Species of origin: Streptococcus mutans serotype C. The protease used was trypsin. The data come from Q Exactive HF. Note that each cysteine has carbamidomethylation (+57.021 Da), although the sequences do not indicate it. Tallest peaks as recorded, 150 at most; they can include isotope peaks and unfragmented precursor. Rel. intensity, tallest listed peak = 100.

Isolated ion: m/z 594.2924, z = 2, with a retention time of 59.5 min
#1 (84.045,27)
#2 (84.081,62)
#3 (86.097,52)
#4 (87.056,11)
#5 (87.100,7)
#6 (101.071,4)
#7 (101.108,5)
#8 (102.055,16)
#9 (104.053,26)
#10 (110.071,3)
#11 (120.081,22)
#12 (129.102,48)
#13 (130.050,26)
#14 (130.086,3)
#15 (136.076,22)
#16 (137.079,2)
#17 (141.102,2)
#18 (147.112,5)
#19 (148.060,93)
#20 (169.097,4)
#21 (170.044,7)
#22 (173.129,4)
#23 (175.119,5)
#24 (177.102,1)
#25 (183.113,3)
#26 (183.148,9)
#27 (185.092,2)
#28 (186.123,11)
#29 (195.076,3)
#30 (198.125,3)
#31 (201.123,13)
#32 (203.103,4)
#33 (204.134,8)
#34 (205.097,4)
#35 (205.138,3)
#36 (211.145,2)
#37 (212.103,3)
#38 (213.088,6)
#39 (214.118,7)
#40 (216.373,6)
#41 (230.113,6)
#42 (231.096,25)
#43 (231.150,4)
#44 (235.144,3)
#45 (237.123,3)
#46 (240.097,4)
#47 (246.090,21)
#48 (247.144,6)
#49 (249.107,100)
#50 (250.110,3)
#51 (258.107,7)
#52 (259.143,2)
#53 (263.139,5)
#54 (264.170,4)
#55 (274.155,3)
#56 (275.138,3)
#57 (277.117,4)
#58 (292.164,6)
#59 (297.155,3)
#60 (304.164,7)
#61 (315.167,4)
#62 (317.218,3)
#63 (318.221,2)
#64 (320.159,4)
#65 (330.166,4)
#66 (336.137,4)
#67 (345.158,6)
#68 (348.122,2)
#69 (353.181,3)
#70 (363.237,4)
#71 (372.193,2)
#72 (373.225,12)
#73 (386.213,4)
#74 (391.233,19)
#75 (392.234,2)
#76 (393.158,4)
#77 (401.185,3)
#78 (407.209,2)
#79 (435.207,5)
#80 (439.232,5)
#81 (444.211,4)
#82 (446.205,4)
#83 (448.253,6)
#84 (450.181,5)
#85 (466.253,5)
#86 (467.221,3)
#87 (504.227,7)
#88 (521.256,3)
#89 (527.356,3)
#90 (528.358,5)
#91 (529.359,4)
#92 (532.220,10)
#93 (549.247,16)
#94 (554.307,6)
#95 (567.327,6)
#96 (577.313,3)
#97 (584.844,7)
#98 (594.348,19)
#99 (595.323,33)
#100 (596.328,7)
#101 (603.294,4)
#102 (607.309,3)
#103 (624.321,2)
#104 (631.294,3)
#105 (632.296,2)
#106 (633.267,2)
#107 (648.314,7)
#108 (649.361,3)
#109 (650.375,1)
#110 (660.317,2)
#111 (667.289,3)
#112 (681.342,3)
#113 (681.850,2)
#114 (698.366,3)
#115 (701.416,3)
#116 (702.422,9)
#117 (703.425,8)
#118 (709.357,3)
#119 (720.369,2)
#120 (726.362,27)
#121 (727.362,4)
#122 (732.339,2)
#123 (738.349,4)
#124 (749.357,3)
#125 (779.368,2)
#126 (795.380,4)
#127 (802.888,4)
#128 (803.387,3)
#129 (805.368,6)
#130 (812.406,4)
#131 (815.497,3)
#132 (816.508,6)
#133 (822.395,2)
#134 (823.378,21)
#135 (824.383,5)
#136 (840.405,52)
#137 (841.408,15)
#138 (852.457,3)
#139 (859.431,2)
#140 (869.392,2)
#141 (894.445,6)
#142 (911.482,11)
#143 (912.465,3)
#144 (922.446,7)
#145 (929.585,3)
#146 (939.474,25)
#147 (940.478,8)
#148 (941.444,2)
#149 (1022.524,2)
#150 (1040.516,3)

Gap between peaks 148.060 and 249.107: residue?
The interval measures 101.047 and matches threonine (T), residue mass 101.048.

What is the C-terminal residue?
Glutamate, symbol E.

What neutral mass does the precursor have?
It is 1186.570 Da, since (m/z − 1.00728) × 2 gives that value.

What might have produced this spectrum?
1. KYVGFMNVTE (99%)

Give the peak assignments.
84.05 imm(E-H2O), 84.08 imm(K-NH3), 87.06 imm(N), 101.11 a1, 102.06 imm(E), 104.05 imm(M), 120.08 imm(F), 130.05 y1-H2O, 136.08 imm(Y), 137.08 imm(Y) iso1, 148.06 y1, 173.13 internal VT-CO, 177.10 internal GF-CO, 183.11 internal VT-H2O, 186.12 internal NV-CO, 201.12 internal VT, 205.10 internal GF, 214.12 internal NV, 231.10 y2-H2O, 235.14 internal YV-CO, 246.09 internal MN, 249.11 y2, 250.11 y2 iso1, 263.14 internal YV, 264.17 a2, 274.16 b2-H2O, 275.14 b2-NH3, 292.16 b2, 297.16 internal NVT-H2O, 304.16 internal VGF, 315.17 internal NVT, 320.16 internal YVG, 330.17 y3-H2O, 336.14 internal GFM, 345.16 internal MNV, 363.24 a3, 373.23 b3-H2O, 391.23 b3, 392.23 b3 iso1, 393.16 internal FMN, 435.21 internal VGFM, 444.21 y4-H2O, 446.21 internal MNVT, 448.25 b4, 450.18 internal GFMN, 577.31 b5-H2O, 698.37 a6, 726.36 b6, 727.36 b6 iso1, 812.41 a7, 822.40 b7-H2O, 823.38 b7-NH3, 824.38 b7-NH3 iso1, 840.41 b7, 841.41 b7 iso1, 911.48 a8, 922.45 b8-NH3, 939.47 b8, 940.48 b8 iso1, 1040.52 b9

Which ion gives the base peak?
That's y2 at m/z 249.107, in other words the last 2 residues (TE), charge 1+.

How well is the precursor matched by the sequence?
The m/z should be 594.2919 in theory, so the error is +0.8 ppm.